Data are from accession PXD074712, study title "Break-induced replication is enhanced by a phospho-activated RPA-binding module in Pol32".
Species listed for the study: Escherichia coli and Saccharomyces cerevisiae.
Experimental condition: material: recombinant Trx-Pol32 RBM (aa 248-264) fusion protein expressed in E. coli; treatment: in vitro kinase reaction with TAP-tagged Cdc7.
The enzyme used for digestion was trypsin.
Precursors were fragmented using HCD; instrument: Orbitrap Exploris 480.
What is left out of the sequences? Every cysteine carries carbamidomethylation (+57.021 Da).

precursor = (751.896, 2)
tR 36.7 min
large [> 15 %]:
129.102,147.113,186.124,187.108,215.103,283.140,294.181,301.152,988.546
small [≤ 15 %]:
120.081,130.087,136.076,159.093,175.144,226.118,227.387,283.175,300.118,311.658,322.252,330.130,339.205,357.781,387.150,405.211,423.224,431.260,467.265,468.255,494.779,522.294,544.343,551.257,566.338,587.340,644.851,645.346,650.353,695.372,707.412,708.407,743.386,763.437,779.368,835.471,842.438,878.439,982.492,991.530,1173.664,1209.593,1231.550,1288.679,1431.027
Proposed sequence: DVDGKPQIQVEFK
P(correct): 99%
Could also be: none found
Chemical formula: C67H107N17O22 | Neutral mass: 1501.777 Da | Stretches of unproven order: D1-V2, P6-Q7
Ions assigned:
120.081  Imm-F
129.102  y1-H2O
130.087  y1-NH3
147.113  y1
186.124  int GK
187.108  a2
215.103  b2
226.118  int PQ
283.175  int GKP
294.181  y2
301.152  int DGK
330.130  b3
339.205  int PQI
387.150  b4
405.211  y3-H2O
423.224  y3
467.265  int PQIQ
494.779  y8 2+
522.294  y4
587.340  y10 2+
644.851  y11 2+
650.353  y5
695.372  int PQIQVE
743.386  parent-NH3 2+
763.437  y6
988.546  y8
1173.664  y10
1288.679  y11